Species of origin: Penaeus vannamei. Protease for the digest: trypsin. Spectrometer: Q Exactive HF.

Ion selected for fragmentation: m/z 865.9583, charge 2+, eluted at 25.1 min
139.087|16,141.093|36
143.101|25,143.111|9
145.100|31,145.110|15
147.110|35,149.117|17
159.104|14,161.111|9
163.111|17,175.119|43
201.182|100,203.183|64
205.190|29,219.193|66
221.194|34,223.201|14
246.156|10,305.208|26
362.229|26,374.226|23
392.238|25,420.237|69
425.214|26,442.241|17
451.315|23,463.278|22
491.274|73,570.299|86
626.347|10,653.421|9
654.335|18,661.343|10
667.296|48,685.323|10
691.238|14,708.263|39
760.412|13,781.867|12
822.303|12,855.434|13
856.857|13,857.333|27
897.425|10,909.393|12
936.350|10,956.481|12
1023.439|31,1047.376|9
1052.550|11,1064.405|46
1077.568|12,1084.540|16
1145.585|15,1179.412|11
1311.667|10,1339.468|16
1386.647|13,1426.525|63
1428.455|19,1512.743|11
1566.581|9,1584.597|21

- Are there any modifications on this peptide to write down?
  Yes (an iTRAQ 8-plex tag on the N-terminus and an iTRAQ 8-plex tag on K10).

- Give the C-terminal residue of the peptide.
  Lysine, symbol K.

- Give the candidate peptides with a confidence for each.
  (+304.21)-DAYSSSYTTK(+304.21), probability 99%

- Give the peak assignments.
  a1 392.238; b1 420.237; y1 451.315; a2 463.278; b2 491.274; a3 626.347; b3 654.335; b6-H2O 897.425; y7 1077.568; y9 1311.667

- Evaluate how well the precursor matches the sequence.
  Theoretical m/z 865.9565; mass error +2.1 ppm.